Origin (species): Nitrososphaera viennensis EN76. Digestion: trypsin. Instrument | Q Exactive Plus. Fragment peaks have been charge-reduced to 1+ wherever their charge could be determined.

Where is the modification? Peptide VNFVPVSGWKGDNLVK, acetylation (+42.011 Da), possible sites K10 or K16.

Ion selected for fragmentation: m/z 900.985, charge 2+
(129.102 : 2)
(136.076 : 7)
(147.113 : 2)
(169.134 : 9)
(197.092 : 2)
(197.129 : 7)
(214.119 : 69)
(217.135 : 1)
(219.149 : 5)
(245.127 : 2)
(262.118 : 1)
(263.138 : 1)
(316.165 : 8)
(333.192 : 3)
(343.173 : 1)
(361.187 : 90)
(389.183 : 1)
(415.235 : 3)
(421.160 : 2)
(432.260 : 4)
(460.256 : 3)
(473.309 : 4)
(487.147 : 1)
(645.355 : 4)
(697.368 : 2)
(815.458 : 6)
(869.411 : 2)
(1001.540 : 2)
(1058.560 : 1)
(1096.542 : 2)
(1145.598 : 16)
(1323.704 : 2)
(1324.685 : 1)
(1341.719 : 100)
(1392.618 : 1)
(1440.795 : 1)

The fragment evidence, y1 at 147.113, y4 at 473.309 and y6 at 645.355, agrees with K10 but not with K16. Localized to K10: VNFVPVSGWK(ac)GDNLVK.

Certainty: probable, 90%
Ion assignments: 129.102 y1-H2O | 147.113 y1 | 169.134 int(VP-CO) | 197.092 b2-NH3 | 197.129 int(VP) | 214.119 b2 | 262.118 int(NF) | 333.192 a3 | 343.173 b3-H2O | 361.187 b3 | 432.260 a4 | 460.256 b4 | 473.309 y4 | 645.355 y6 | 697.368 int(PVSGWK(ac)) | 815.458 y7 | 1001.540 y8 | 1058.560 y9 | 1145.598 y10 | 1323.704 y12-H2O | 1324.685 y12-NH3 | 1341.719 y12 | 1440.795 y13